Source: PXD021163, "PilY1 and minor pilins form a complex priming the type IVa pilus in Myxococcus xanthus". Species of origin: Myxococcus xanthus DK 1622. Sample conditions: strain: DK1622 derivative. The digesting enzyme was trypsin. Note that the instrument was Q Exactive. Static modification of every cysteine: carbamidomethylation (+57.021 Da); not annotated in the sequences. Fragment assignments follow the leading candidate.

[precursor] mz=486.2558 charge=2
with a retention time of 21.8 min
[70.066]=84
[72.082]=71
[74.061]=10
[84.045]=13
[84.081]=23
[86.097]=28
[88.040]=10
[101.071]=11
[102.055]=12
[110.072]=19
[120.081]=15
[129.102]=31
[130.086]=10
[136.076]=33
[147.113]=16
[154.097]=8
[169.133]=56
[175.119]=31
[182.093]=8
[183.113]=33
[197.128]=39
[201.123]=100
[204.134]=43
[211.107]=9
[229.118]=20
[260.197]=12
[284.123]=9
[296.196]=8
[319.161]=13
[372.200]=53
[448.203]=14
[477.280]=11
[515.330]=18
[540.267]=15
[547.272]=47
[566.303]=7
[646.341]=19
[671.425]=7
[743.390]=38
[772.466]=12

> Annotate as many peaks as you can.
147.113 y1, 204.134 y2, 319.161 y3, 448.203 y4, 547.272 y5, 646.341 y6, 743.390 y7, 372.200 y7 2+, 229.118 b2, 129.102 y1-H2O, 130.086 y1-NH3, 211.107 b2-H2O, 102.055 a1, 201.123 a2, 169.133 int VP-CO, 197.128 int VP, 296.196 int VPV, 540.267 int PVVED, 70.066 P immonium, 72.082 V immonium, 84.045 E-H2O immonium, 84.081 K-NH3 immonium, 88.040 D immonium

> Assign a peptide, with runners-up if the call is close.
1. EVPVVEDGK	confident

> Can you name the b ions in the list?
b2.

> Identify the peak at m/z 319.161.
m/z 319.161 is due to y3, that is, the last 3 residues (DGK), charge 1+.

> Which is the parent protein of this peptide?
2-oxo acid dehydrogenase acyltransferase catalytic domain protein (MXAN_3454, Q1D6S2), residues 223 to 231.